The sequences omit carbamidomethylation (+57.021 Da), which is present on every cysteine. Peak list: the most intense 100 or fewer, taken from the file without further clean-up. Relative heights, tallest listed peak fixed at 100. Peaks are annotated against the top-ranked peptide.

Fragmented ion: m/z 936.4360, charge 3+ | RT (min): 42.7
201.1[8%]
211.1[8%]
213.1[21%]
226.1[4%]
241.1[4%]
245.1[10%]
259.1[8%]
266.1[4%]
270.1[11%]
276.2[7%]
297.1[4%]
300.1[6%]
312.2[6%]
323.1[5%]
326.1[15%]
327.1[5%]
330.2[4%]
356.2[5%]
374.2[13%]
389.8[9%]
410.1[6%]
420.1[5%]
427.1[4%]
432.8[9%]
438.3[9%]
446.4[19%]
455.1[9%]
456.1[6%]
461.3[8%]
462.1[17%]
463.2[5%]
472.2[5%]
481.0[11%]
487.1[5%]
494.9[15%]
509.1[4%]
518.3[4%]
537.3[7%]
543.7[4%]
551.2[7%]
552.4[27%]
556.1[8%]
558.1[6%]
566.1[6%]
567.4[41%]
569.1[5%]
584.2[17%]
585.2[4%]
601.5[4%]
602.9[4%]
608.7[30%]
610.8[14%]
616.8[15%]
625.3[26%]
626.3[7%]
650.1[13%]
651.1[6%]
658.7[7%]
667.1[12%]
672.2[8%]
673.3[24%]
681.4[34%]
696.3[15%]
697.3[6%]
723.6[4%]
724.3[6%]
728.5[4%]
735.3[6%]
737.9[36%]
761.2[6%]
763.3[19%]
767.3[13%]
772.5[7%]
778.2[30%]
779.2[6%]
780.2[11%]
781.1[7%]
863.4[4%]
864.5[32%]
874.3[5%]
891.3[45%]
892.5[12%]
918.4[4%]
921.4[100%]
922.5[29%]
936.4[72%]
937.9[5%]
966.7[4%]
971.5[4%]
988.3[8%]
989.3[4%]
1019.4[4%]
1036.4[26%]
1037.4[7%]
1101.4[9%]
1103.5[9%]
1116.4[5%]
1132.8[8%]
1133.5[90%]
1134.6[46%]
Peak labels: 276.2 y2 | 462.1 y3 | 625.3 y4 | 696.3 y5 | 767.3 y6 | 864.5 y7 | 432.8 y7++ | 921.4 y8 | 1036.4 y9 | 1133.5 y10 | 567.4 y10++ | 610.8 y11++ | 211.1 b2 | 326.1 b3 | 763.3 b7 | 891.3 b8 | 446.4 b8++ | 988.3 b9 | 494.9 b9++ | 1101.4 b10 | 608.7 b11++ | 673.3 b12++ | 737.9 b13++ | 259.1 y2-NH3 | 1019.4 y9-NH3 | 463.2 y3 iso1 | 697.3 y5 iso1 | 892.5 b8 iso1 | 922.5 y8 iso1 | 989.3 b9 iso1 | 1037.4 y9 iso1 | 1134.6 y10 iso1
Top hit: IPDNEGHQPIDEEISPDGPAAYWTR - 0.99
PTMs: none
Chemical formula: C123H179N33O43
Mass error: +1.0 ppm
Matched intensity: 55%
Bonds covered: 19 of 24
Precursor neutral mass: 2806.286 Da
Order not shown by the fragments: I1-P2, N4-H7, T24-R25

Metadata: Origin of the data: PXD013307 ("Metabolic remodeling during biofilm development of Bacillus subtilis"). The sample under study is from Bacillus subtilis subsp. subtilis NCIB 3610 = ATCC 6051 = DSM 10. The sample: strain: NCIB 3610; material: pellicle biofilm cells; time: 28 h. The proteins had been digested by trypsin. Ion dissociation was performed by HCD. Fragments were measured at unit resolution, so match them within 0.5 m/z.